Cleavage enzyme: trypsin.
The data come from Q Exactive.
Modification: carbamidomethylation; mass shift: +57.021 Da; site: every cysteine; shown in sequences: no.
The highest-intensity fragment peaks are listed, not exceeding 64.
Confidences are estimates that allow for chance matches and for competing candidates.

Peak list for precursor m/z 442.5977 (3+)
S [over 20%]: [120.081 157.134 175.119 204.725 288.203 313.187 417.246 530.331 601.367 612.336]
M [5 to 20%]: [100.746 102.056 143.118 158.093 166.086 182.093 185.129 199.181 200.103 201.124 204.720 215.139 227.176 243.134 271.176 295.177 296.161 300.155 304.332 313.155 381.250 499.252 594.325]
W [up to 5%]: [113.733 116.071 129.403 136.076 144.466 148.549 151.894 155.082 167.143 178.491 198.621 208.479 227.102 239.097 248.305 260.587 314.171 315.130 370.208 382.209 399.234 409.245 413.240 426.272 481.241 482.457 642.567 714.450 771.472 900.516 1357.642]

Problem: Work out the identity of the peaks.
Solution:
y1 +R	175.119
y2 +L	288.203
y3 +E	417.246
y4 +I	530.331
y5 +A	601.367
y6 +L	714.450
y7 +G	771.472
y8 +E	900.516
b2 +QA	200.103
b3 +I	313.187
b4 +L	426.272
b6 +EG	612.336
y1-NH3	158.093
y2-NH3	271.176
y3-H2O	399.234
b2-H2O	182.093
b3-H2O	295.177
b3-NH3	296.161
b4-NH3	409.245
b6-H2O	594.325
internal AI-CO	157.134
internal AI	185.129
internal IL-CO	199.181
internal LE-CO	215.139
internal IL	227.176
internal LE	243.134
internal LEG	300.155
internal AIE	314.171
internal ILEG	413.240
immonium E	102.056

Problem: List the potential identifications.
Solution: QAILEGLAIELR (prob. 99%)

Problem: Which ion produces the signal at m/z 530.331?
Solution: Ion: y4. m/z: 530.331. Corresponds to the last 4 residues (IELR), charge 1+.

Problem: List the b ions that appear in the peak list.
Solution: b2, b3, b4 and b6.

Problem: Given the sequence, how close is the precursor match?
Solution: That is an error of -0.1 ppm, since the calculated m/z is 442.5978.

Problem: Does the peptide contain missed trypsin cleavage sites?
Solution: No missed cleavages.